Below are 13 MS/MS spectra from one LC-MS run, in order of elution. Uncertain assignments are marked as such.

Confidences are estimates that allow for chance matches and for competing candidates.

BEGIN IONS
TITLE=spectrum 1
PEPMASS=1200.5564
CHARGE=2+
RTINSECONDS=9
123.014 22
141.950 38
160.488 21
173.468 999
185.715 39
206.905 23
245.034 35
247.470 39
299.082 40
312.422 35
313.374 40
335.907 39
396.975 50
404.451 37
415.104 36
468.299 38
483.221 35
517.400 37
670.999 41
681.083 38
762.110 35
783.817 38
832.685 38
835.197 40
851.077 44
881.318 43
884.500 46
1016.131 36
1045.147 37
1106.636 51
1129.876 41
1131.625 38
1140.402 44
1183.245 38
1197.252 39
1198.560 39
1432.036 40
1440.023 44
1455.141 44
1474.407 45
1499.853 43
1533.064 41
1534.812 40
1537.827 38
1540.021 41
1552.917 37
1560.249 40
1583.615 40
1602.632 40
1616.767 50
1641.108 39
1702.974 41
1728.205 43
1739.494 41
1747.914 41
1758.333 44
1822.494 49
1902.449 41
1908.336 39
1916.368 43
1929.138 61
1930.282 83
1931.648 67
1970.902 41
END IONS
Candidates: unknown

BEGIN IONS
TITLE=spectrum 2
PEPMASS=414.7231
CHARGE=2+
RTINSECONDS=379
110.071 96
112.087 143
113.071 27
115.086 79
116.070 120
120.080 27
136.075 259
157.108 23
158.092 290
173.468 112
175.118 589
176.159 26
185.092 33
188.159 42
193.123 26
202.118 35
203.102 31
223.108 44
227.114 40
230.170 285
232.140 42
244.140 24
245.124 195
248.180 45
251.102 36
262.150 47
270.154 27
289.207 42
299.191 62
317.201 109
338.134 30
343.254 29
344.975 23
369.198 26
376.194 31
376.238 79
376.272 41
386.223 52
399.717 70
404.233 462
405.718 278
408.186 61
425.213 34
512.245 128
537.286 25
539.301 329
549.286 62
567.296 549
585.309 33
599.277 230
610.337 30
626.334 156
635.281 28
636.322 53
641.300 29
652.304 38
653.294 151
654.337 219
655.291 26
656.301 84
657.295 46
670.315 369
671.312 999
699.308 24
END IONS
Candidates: no reliable match

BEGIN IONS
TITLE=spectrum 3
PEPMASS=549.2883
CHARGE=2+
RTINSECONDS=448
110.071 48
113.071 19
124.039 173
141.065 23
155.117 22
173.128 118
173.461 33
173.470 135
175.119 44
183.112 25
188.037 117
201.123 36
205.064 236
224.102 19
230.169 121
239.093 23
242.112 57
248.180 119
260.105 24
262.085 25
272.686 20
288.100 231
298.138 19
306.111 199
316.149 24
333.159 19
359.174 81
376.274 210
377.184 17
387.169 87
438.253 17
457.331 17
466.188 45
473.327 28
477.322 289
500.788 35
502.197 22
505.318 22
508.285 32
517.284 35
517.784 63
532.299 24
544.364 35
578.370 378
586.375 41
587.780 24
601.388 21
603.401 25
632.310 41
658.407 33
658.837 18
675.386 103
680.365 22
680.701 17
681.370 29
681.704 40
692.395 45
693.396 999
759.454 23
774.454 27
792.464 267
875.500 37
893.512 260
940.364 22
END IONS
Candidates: no confident match

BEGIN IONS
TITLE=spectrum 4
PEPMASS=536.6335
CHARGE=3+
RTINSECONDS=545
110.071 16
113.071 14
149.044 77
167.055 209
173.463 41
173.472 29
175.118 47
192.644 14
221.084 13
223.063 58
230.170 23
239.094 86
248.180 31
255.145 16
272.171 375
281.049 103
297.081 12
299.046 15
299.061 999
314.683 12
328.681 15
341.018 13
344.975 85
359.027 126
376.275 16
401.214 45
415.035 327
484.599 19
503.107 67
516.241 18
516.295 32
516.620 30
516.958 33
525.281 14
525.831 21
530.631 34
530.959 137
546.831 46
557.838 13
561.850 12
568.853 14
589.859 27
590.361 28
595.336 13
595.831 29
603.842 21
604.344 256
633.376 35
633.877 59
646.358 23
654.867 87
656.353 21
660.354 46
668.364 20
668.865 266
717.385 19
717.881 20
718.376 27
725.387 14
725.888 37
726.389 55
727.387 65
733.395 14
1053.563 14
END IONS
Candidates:
1. (+229.16)-K(+229.16)SFRDDEPR | 60%
Assigned peaks: y1 (175.118) | tag ion (230.170) | y2-NH3 (255.145) | y2 (272.171) | y3 (401.214) | y4 (516.241) | p-H2O^3+ (530.631) | p-NH3^3+ (530.959) | b5^2+ (546.831) | b6-H2O^2+ (595.336) | b6-NH3^2+ (595.831) | b6^2+ (604.344) | b7-NH3^2+ (660.354) | b7^2+ (668.865) | b8^2+ (717.385) | b8^2+ M+1 (717.881)

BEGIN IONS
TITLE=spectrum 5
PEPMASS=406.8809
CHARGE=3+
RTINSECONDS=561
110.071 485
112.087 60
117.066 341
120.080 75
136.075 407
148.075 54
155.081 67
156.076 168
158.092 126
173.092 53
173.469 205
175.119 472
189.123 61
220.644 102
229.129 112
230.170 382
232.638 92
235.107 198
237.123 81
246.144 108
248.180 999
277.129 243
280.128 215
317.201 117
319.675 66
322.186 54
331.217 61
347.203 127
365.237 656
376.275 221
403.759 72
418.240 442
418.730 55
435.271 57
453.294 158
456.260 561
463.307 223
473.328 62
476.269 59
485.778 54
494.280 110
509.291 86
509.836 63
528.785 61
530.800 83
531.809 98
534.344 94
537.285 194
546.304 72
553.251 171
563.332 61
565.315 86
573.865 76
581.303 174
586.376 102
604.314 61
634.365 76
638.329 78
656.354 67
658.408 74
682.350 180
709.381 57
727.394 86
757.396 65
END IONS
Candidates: unknown

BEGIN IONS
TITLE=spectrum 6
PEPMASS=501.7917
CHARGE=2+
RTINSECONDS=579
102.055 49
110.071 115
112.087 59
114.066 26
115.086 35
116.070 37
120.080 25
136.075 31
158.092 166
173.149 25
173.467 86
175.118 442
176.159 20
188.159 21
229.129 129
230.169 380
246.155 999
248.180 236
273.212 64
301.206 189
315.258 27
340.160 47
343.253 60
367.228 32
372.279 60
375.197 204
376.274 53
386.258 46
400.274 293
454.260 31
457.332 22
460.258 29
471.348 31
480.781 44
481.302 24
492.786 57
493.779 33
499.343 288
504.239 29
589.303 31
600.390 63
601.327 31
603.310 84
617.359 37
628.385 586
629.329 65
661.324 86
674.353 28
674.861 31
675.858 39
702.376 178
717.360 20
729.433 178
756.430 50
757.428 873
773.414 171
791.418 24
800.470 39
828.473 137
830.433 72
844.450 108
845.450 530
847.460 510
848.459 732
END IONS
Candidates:
1. (+229.16)-AVVEEAR | 90%
Chemical formula: C40[13C]4H76N11[15N]O14
Assigned peaks: Imm-E (102.055) | Imm-R-NH3 (112.087) | y1-NH3 (158.092) | y1 (175.118) | y2-NH3 (229.129) | tag ion (230.169) | y2 (246.155) | a1 (273.212) | b1 (301.206) | a2 (372.279) | y3 (375.197) | b2 (400.274) | a3 (471.348) | p-H2O^2+ (492.786) | b3 (499.343) | y4 (504.239) | a4 (600.390) | y5 (603.310) | b4 (628.385) | y6 (702.376) | a5 (729.433) | b5 (757.428)

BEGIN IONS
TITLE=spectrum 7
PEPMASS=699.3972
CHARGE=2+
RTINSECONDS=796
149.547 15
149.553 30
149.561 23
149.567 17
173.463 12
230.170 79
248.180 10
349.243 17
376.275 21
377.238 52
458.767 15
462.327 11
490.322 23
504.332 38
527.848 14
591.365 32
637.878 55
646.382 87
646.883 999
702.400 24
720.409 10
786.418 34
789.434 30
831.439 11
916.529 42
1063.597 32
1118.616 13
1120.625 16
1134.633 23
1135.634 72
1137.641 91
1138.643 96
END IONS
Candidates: no confident match

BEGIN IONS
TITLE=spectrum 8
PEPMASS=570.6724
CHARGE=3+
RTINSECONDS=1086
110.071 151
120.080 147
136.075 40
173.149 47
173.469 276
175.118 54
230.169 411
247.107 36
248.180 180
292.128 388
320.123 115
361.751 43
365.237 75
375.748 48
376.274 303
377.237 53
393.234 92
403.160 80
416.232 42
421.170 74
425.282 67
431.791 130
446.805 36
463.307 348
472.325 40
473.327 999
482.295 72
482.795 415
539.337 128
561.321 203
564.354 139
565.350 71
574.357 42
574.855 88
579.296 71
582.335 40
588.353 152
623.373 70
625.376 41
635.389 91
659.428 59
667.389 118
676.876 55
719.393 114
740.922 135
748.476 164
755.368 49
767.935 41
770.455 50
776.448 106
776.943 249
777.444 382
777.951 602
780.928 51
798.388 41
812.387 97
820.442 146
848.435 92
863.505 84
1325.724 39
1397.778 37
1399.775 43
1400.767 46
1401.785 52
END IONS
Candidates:
1. (+229.16)-FGLGEDK(+229.16)EK(+229.16) | 40%
Assigned peaks: Imm-F (120.080) | tag ion (230.169) | y1 (376.274) | b1 (377.237) | y3^2+ (431.791) | y6^2+ (582.335) | y8^2+ (667.389) | a6 (820.442) | b6 (848.435)

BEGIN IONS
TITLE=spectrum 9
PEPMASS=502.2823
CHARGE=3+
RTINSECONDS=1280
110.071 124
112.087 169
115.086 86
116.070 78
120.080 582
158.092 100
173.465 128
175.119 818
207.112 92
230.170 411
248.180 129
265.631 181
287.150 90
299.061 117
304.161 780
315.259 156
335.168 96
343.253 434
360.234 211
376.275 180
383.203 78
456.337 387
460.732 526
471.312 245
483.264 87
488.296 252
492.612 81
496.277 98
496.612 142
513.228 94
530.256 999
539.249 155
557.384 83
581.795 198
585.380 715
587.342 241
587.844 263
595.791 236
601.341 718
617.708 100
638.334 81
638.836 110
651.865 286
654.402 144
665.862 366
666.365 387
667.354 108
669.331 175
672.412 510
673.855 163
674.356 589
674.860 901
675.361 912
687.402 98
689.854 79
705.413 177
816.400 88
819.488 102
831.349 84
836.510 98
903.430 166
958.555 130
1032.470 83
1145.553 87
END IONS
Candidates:
1. (+229.16)-LESRFIPEER | 45%
Assigned peaks: Imm-R-NH3 (112.087) | Imm-F (120.080) | y1-NH3 (158.092) | y1 (175.119) | tag ion (230.170) | y4^2+ (265.631) | y2 (304.161) | a1 (315.259) | b1 (343.253) | b6^2+ (488.296) | p-H2O^3+ (496.277) | p-H2O^3+ M+1 (496.612) | y4-NH3 (513.228) | y4 (530.256) | y9^2+ (581.795) | b8^2+ (601.341) | b9^2+ (665.862) | b9^2+ M+1 (666.365) | b6-NH3 (958.555) | y9-NH3 (1145.553)

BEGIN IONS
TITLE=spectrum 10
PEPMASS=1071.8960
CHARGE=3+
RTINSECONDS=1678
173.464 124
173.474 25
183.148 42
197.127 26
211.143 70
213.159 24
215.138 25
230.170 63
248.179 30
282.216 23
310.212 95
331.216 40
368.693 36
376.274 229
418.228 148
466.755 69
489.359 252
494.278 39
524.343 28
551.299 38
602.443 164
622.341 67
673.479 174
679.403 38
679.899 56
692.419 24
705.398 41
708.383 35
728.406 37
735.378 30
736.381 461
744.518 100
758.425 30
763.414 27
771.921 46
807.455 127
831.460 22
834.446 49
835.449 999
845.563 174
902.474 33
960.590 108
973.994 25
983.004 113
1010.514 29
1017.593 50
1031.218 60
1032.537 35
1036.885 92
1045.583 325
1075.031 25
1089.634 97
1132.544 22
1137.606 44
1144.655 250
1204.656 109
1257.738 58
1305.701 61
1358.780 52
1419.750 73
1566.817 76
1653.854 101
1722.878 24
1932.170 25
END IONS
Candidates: no peptide assigned

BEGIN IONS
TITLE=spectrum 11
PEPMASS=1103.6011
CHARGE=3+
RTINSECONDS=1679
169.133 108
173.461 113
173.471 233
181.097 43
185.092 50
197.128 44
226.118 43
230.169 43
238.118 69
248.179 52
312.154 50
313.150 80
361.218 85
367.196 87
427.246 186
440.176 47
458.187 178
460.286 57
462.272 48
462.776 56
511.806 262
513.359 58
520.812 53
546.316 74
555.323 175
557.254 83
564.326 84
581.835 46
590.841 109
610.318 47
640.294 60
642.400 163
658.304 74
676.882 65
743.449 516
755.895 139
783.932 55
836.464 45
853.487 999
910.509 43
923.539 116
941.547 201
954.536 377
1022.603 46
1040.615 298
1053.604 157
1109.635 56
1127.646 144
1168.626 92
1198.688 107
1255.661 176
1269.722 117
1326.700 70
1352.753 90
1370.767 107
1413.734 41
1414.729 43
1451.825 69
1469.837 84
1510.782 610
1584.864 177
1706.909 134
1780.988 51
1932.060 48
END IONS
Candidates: unidentified

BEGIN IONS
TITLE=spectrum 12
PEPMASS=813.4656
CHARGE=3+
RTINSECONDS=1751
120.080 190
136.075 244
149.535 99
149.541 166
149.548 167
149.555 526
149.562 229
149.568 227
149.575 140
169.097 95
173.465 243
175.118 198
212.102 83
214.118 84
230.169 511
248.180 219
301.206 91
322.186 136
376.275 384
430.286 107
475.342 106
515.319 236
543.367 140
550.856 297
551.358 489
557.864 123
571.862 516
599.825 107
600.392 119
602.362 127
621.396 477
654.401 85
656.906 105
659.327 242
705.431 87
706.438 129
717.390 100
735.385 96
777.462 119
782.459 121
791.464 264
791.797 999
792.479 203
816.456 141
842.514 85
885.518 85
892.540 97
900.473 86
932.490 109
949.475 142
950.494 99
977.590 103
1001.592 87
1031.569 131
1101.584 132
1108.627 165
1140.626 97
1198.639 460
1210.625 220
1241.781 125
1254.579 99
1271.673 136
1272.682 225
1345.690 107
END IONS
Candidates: unassigned

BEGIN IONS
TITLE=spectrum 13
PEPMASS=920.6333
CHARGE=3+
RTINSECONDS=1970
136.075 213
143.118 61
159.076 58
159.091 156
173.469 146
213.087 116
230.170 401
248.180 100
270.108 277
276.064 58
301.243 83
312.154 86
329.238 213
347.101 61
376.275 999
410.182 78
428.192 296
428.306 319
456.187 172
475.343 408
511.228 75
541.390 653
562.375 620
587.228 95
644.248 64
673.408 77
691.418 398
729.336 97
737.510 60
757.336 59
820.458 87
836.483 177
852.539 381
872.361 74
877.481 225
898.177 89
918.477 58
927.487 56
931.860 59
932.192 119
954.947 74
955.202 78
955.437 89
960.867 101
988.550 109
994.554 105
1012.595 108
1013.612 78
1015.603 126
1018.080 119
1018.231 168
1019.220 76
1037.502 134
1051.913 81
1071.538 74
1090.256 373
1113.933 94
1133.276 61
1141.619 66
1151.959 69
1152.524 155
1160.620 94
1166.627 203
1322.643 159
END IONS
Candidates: unidentified

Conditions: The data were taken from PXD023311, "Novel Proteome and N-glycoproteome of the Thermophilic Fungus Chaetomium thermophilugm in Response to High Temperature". The biological material was derived from Thermochaetoides thermophila. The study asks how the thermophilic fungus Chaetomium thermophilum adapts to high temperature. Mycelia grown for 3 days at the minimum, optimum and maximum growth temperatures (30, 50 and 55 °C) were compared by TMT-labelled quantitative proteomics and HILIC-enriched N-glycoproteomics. The sample: strain: CGMCC 3.17990; material: mycelium; medium: CCM medium; time: 3 days growth; temperature: 30, 50 and 55 °C mixed in one TMT set; fraction: 1. Digestion: trypsin. Recorded with HCD fragmentation (instrument: Q Exactive Plus).